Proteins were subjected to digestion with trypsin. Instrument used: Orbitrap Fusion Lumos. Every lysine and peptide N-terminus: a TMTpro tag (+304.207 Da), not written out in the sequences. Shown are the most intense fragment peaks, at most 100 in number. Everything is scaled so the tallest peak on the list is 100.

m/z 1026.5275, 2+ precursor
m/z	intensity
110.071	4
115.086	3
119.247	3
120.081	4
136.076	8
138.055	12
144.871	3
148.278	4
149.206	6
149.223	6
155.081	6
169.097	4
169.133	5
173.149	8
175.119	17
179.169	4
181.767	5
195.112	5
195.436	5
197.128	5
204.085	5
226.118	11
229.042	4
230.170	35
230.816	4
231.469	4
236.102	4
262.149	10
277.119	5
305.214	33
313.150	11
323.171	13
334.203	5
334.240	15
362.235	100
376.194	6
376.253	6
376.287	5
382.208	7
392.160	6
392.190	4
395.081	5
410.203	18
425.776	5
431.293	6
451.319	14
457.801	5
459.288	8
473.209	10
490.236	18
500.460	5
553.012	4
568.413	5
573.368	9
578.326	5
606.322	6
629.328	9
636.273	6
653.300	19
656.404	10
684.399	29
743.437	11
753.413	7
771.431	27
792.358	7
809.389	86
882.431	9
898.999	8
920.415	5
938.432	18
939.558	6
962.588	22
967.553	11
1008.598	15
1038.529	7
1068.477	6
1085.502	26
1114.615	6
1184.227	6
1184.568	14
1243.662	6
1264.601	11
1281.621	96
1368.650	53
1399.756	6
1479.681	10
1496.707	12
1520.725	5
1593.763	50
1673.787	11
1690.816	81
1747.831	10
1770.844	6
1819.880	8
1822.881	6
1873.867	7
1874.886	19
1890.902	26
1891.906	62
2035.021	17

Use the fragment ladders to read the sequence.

For the precursor at m/z 1026.5275 in charge state 2+, the neutral mass is 2051.040 Da.

y series from the C-terminal end, starting value H2O + H+ (19.018):
y1 175.119: +156.101 = R
y2 262.149: +87.030 = S
y3 376.194: +114.045 = N
y4 490.236: +114.042 = N
y5 653.300: +163.064 = Y
y ion 809.389: +156.089 = a gap consistent with R, or G + V
y ion 938.432: +129.043 = E
y ion 1085.502: +147.070 = F
y ion 1184.568: +99.066 = V
y ion 1281.621: +97.053 = P
y ion 1368.650: +87.029 = S
y ion 1496.707: +128.057 = Q
y ion 1593.763: +97.056 = P
y ion 1690.816: +97.053 = P
Gap from the last y ion to MH+: 361.23 = G with the terminal +304.21

From a start of one proton (1.007), the b ions read from the N-terminal end:
b1 362.235: +361.228 = G with the terminal +304.21
b2 459.288: +97.053 = P
b4 684.399: +225.111 = a gap consistent with P + Q
b5 771.431: +87.032 = S
b7 967.553: +196.122 = a gap consistent with P + V
b8 1114.615: +147.062 = F
b9 1243.662: +129.047 = E
b ion 1399.756: +156.094 = a gap consistent with R, or G + V

Combined: GPPQSPVFE[156.094 Da]YNNSR. These steps give only the mass of each gap.

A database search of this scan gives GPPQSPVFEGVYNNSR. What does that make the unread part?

GV weighs 156.090, for the gap of 156.094.
The peptide's calculated mass is 2051.040 Da.

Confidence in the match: confident, 99%
Annotation: 120.081 -> immonium F, 136.076 -> immonium Y, 169.133 -> PV-CO internal, 175.119 -> y1, 195.112 -> PP internal, 197.128 -> PV internal, 226.118 -> PQ internal, 262.149 -> y2, 277.119 -> FE internal, 305.214 -> tag ion, 313.150 -> PQS internal, 323.171 -> PPQ internal, 334.240 -> a1, 362.235 -> b1, 376.194 -> y3, 410.203 -> PPQS internal, 431.293 -> a2, 459.288 -> b2, 473.209 -> y4-NH3, 490.236 -> y4, 606.322 -> PPQSPV internal, 629.328 -> PVFEGV internal, 636.273 -> y5-NH3, 653.300 -> y5, 656.404 -> a4, 684.399 -> b4, 743.437 -> a5, 771.431 -> b5, 792.358 -> y7-NH3, 809.389 -> y7, 920.415 -> y8-H2O, 938.432 -> y8, 939.558 -> a7, 967.553 -> b7, 1068.477 -> y9-NH3, 1085.502 -> y9, 1114.615 -> b8, 1184.568 -> y10, 1243.662 -> b9, 1264.601 -> y11-NH3, 1281.621 -> y11, 1368.650 -> y12, 1399.756 -> b11, 1479.681 -> y13-NH3, 1496.707 -> y13, 1593.763 -> y14, 1673.787 -> y15-NH3, 1690.816 -> y15